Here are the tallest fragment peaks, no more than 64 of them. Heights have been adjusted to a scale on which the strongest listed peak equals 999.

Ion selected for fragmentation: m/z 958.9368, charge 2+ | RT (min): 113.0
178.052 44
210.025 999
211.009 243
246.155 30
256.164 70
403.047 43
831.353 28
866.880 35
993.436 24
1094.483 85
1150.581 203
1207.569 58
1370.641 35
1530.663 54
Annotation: 246.155 y2, 993.436 y8, 1094.483 y9, 1207.569 y10, 1370.641 y11, 1530.663 y12, 831.353 y13++, 866.880 y14++, 256.164 b3
Peptide: ALAMC[+57.0215]YLTC[+57.0215]KNESEAR (confidence 99%)
PTMs: carbamidomethylation on C5 and carbamidomethylation on C9
Formula: C78H129N23O27S3
Bonds covered: 8 of 15
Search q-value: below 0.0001
From protein: Uncharacterized protein (PP_2292, Q88KJ8)
Location: 231-246
Protein's organism: Pseudomonas putida
Precursor neutral mass: 1915.859 Da

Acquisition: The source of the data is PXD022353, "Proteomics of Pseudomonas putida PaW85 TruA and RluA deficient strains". The sample material stems from Pseudomonas putida KT2440. The sample: strain: PaW85 (KT2440 isogenic); material: whole cells; genotype: truA deletion; medium: M9 glucose + casamino acids; time: mid-log phase. enzyme=trypsin. The instrument used was LTQ Orbitrap XL.